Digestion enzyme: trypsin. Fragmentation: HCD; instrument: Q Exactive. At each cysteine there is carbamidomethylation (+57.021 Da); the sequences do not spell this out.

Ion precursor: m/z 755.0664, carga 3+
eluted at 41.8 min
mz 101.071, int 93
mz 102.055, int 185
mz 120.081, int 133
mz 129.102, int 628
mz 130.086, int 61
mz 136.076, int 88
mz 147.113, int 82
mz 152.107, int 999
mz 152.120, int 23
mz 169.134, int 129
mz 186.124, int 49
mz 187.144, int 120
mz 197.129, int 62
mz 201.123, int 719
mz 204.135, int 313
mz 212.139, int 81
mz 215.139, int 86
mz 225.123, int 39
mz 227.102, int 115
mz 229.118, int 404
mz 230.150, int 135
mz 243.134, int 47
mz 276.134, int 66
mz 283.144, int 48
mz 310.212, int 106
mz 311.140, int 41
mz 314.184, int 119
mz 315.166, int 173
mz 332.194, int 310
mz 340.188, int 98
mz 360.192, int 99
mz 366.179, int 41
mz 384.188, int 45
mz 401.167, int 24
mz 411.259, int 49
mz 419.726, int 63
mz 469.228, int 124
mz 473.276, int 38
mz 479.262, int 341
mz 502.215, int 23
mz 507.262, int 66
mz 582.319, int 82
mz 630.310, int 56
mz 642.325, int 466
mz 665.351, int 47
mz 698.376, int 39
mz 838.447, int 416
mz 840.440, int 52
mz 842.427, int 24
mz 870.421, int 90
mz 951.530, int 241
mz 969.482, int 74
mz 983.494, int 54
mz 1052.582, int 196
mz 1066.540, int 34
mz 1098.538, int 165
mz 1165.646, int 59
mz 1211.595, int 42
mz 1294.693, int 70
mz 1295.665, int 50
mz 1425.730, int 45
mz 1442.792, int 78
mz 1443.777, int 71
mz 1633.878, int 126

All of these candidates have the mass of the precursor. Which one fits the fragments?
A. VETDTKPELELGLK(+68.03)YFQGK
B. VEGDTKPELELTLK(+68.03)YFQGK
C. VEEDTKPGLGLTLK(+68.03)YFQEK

B; VEGDTKPELELTLK(+68.03)YFQGK. Ion types: b and y; matched: 11 for A, 17 for B and 4 for C.

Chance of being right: 0.99
Fragment annotation:
101.071 → Imm-Q
102.055 → Imm-E
120.081 → Imm-F
129.102 → y1-H2O
130.086 → y1-NH3
136.076 → Imm-Y
147.113 → y1
186.124 → y2-H2O
187.144 → internal LT-CO
197.129 → internal LT-H2O
201.123 → a2
204.135 → y2
212.139 → internal TK-H2O
215.139 → internal LT
225.123 → internal EL-H2O
227.102 → internal PE
229.118 → b2
230.150 → internal TK
243.134 → internal EL
276.134 → internal FQ
283.144 → internal YF-CO
310.212 → internal LK(+68.03)
311.140 → internal YF
314.184 → y3-H2O
315.166 → y3-NH3
332.194 → y3
340.188 → internal PEL
360.192 → internal K(+68.03)Y
401.167 → b4
411.259 → internal TLK(+68.03)
419.726 → y6++
469.228 → internal PELE
473.276 → internal LK(+68.03)Y
479.262 → y4
502.215 → b5
507.262 → internal K(+68.03)YF
630.310 → b6
642.325 → y5
838.447 → y6
951.530 → y7
969.482 → b9
1052.582 → y8
1098.538 → b10
1294.693 → y10
1633.878 → y13